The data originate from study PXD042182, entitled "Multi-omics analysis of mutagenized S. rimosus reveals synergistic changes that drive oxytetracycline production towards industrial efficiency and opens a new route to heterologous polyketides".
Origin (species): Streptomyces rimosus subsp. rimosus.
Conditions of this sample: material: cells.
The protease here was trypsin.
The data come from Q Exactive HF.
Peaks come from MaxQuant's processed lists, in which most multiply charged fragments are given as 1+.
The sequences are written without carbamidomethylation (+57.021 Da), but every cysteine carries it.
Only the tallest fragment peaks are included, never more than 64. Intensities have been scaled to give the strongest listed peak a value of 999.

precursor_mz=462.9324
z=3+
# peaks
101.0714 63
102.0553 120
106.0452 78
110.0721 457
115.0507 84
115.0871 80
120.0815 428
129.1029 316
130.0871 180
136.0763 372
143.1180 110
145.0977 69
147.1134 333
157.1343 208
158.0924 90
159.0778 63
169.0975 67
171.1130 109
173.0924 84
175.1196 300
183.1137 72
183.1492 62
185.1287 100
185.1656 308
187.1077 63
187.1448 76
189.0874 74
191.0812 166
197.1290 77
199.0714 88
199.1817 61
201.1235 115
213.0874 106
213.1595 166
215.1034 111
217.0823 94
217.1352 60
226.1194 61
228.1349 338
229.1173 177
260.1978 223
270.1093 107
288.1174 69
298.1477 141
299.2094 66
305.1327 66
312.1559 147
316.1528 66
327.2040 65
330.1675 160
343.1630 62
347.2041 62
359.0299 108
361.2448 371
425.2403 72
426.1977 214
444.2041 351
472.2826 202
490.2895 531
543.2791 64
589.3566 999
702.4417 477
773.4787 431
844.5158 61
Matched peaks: 147.1134 y1 +K | 260.1978 y2 +L | 361.2448 y3 +T | 490.2895 y4 +E | 589.3566 y5 +V | 702.4417 y6 +L | 773.4787 y7 +A | 844.5158 y8 +A | 115.0507 b2 +GG | 228.1349 b3 +L | 327.2040 b4 +V | 543.2791 b6 +DT | 129.1029 y1-H2O | 130.0871 y1-NH3 | 472.2826 y4-H2O | 299.2094 a4 | 270.1093 internal DTA-H2O | 288.1174 internal DTA | 312.1559 internal VET-H2O | 316.1528 internal VDT | 330.1675 internal VET | 102.0553 imm(E)
Sequence: GGLVDTAALVETLK
Probability: 99%
Modified residues: none
Formula: C61H107N15O21
Cleavages seen: 11 of 13
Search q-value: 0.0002
Neutral mass: 1385.775 Da
Stretches of unproven order: D5-T6